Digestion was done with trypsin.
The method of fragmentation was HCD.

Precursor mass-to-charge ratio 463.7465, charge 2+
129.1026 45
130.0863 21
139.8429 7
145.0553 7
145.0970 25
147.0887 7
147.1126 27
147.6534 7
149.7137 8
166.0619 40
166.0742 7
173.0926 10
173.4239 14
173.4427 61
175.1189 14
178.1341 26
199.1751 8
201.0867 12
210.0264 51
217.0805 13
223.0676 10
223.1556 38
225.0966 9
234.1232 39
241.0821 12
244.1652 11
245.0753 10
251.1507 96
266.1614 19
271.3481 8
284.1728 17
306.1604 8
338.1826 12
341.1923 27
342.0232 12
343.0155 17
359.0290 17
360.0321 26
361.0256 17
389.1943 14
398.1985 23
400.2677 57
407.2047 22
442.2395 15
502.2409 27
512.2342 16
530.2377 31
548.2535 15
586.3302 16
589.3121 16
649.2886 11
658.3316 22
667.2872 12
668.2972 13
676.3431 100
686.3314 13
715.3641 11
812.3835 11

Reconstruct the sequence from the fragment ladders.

With m/z 463.7465 and charge 2+, the precursor has a neutral mass of 925.478 Da.

The y-ion series, read from the C-terminus, with a start of 19.018 (water plus a proton):
y1 147.1126: +128.0948 = K
y2 284.1728: +137.0602 = H
y3 341.1923: +57.0195 = G
y4 442.2395: +101.0472 = T
y5 589.3121: +147.0726 = F
y6 676.3431: +87.0310 = S
Difference between MH+ and the last y ion: 250.14 = a gap that could be H + L/I

b-ion series, N-terminus onward, starting at 1.007 (a proton):
b2 251.1507: +250.1434 = a gap that could be H + L/I
b3 338.1826: +87.0319 = S

Partial sequence: {250.1434}SFTGHK.

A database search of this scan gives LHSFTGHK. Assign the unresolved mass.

250.1434: LH, 250.143 by calculation
The whole peptide comes to 925.477 Da, against 925.478 measured.

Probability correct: 99%
Assigned peaks: 129.1026 is y1-H2O+ | 130.0863 is y1-NH3+ | 147.1126 is y1+ | 223.1556 is a2+ | 234.1232 is b4-H2O++ | 251.1507 is b2+ | 266.1614 is y2-H2O+ | 284.1728 is y2+ | 338.1826 is b3+ | 341.1923 is y3+ | 398.1985 is y7-H2O++ | 407.2047 is y7++ | 442.2395 is y4+ | 589.3121 is y5+ | 658.3316 is y6-H2O+ | 676.3431 is y6+